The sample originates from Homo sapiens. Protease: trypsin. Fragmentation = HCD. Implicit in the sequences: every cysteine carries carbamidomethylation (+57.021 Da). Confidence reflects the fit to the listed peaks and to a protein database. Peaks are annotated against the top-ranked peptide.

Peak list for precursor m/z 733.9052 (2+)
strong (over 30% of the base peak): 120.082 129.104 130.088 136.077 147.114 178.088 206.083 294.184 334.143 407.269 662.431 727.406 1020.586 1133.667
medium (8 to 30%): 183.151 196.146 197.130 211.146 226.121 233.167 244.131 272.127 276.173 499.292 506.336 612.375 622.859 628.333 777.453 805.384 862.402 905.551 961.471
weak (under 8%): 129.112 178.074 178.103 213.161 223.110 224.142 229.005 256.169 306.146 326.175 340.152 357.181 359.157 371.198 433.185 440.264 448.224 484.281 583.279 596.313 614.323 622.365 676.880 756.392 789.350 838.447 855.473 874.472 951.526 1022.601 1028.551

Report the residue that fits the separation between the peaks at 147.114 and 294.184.
Spacing 147.070 -> phenylalanine (F), residue mass 147.068.

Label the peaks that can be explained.
147.114 [y1+], 294.184 [y2+], 407.269 [y3+], 506.336 [y4+], 662.431 [y6+], 777.453 [y7+], 905.551 [y8+], 1020.586 [y9+], 1133.667 [y10+], 206.083 [b1+], 334.143 [b2+], 805.384 [b6+], 862.402 [b7+], 961.471 [b8+], 129.104 [y1-H2O+], 130.088 [y1-NH3+], 276.173 [y2-H2O+], 622.365 [y11-H2O++], 622.859 [y11-NH3++], 178.088 [a1+], 306.146 [a2+], 213.161 [int. VL], 244.131 [int. DK], 256.169 [int. GVV], 272.127 [int. DGV], 357.181 [int. QLD], 359.157 [int. DKD], 371.198 [int. DGVV], 120.082 [imm(F)], 136.077 [imm(Y)]

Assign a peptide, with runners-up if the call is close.
[Acetyl]-YQLDKDGVVLFK
P(correct): 99%

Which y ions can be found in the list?
y1, y2, y3, y4, y6, y7, y8, y9 and y10.

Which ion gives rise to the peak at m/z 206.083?
The annotation at m/z 206.083 is b1+, which stands for the first residue (Y), charge 1+.

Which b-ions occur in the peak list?
b1, b2, b6, b7 and b8.

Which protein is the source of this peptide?
Protein disulfide-isomerase (P4HB, P07237), residues 196 to 207.